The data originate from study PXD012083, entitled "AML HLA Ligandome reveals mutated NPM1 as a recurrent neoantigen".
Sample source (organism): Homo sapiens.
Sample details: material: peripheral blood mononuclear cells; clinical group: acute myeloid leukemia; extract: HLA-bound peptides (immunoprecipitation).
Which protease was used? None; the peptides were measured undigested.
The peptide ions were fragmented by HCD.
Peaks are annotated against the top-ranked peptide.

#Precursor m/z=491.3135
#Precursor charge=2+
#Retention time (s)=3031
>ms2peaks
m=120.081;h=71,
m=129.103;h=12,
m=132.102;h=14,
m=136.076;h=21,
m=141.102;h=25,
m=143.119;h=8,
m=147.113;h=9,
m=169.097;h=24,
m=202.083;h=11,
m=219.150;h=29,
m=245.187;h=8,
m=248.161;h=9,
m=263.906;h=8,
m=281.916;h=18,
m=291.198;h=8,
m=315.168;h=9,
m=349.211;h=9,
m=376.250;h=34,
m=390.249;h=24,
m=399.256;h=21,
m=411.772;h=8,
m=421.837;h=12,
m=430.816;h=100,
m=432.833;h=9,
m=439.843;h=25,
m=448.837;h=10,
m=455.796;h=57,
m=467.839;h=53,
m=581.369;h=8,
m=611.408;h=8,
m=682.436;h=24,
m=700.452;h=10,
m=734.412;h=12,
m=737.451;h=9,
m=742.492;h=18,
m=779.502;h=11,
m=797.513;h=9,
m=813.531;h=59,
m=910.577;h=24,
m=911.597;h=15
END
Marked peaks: y1 132.102; a2 141.102; b2 169.097; y2 245.187; y9^2 455.796; b8 737.451; y7 742.492; y8 813.531; y9 910.577
Candidate: APAGRKVGLI
Confidence: confident
Other contenders: nothing close
Chemical formula: C44H80N14O11
Calculated monoisotopic mass: 980.6131 Da
Matched intensity: 28%
Protein match: Large ribosomal subunit protein uL2 (RPL8, P62917)
Residues: 229-238